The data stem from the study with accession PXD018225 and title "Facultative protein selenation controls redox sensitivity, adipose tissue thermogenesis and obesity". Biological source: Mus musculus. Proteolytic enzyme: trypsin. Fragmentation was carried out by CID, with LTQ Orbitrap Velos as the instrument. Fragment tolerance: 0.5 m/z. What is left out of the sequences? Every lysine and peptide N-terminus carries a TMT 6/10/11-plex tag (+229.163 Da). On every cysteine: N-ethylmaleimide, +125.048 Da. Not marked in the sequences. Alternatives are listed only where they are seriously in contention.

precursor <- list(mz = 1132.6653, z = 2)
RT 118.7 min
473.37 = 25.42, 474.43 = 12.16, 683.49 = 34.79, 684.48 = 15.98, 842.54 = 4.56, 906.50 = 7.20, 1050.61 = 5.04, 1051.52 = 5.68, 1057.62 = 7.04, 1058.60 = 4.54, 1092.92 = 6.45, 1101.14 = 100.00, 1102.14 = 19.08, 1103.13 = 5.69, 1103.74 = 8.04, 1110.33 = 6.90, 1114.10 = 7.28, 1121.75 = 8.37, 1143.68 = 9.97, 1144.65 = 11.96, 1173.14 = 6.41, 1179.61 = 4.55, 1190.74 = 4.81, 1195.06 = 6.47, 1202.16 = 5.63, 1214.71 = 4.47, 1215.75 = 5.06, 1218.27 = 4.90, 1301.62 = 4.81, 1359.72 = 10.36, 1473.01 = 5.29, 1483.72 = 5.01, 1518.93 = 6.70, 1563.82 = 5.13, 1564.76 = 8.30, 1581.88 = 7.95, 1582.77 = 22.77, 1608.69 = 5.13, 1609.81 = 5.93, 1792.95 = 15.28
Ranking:
  LFGM[+15.9949]VLGSAPYTVPLPK (confidence 0.90)
Modified residues: oxidation on M4; Formula: C102[13C]8H176N20[15N]2O26S; Calculated monoisotopic mass: 2263.3056 Da; Mass error: +4.6 ppm; Explained intensity: 30%; Bond coverage: 5 of 16; Order taken from the database: L1-L6, G7-S8, P10-V13, P14-L15, P16-K17
Peak identities:
473.37 = 25.42 y2+, 474.43 = 12.16 ?, 683.49 = 34.79 y4+, 684.48 = 15.98 y4+ 13C, 842.54 = 4.56 ?, 906.50 = 7.20 b6+, 1050.61 = 5.04 b8+, 1051.52 = 5.68 ?, 1057.62 = 7.04 ?, 1058.60 = 4.54 ?, 1092.92 = 6.45 ?, 1101.14 = 100.00 ?, 1102.14 = 19.08 ?, 1103.13 = 5.69 ?, 1103.74 = 8.04 b9-H2O+, 1110.33 = 6.90 ?, 1114.10 = 7.28 ?, 1121.75 = 8.37 b9+, 1143.68 = 9.97 y8+, 1144.65 = 11.96 ?, 1173.14 = 6.41 ?, 1179.61 = 4.55 ?, 1190.74 = 4.81 a10+, 1195.06 = 6.47 ?, 1202.16 = 5.63 ?, 1214.71 = 4.47 y9+, 1215.75 = 5.06 ?, 1218.27 = 4.90 ?, 1301.62 = 4.81 ?, 1359.72 = 10.36 ?, 1473.01 = 5.29 ?, 1483.72 = 5.01 ?, 1518.93 = 6.70 ?, 1563.82 = 5.13 b13-H2O+, 1564.76 = 8.30 ?, 1581.88 = 7.95 b13+, 1582.77 = 22.77 ?, 1608.69 = 5.13 ?, 1609.81 = 5.93 ?, 1792.95 = 15.28 ?